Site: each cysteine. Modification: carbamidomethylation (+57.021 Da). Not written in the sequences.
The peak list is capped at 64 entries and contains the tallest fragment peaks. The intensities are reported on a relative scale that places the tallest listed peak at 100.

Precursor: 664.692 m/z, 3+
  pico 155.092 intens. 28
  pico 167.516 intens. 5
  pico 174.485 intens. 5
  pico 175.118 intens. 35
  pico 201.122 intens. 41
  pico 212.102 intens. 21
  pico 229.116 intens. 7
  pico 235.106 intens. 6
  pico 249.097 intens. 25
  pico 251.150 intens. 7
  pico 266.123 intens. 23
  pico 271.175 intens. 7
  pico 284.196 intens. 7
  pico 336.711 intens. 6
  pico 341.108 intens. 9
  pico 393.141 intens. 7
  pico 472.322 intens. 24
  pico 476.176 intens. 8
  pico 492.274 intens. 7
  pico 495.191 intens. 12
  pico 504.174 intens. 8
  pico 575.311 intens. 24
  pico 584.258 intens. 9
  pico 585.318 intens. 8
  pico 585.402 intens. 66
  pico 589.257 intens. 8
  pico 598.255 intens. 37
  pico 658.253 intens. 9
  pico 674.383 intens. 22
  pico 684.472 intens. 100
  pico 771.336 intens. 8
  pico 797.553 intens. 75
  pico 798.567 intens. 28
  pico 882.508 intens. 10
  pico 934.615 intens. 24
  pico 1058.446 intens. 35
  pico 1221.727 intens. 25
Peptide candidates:
- HQNDYLGTEHLVLAILR - 99%
Molecular formula: C89H142N26O26
Monoisotopic mass: 1991.0589 Da
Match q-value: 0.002
Ions assigned: y1 at 175.118, y4 at 472.322, y5 at 585.402, y6 at 684.472, y7 at 797.553, y8 at 934.615, y11 at 1221.727, b2 at 266.123, b4 at 495.191, b5 at 658.253, b6 at 771.336, b9 at 1058.446, b10++ at 598.255, y2-NH3 at 271.175, b2-NH3 at 249.097, internal HL at 251.150, internal VLA at 284.196, internal NDY at 393.141

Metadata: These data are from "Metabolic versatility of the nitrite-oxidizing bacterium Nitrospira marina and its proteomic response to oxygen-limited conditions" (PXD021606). Species: Nitrospira marina Nb-295. Cleavage enzyme: trypsin. The mass spectrometer was Q Exactive.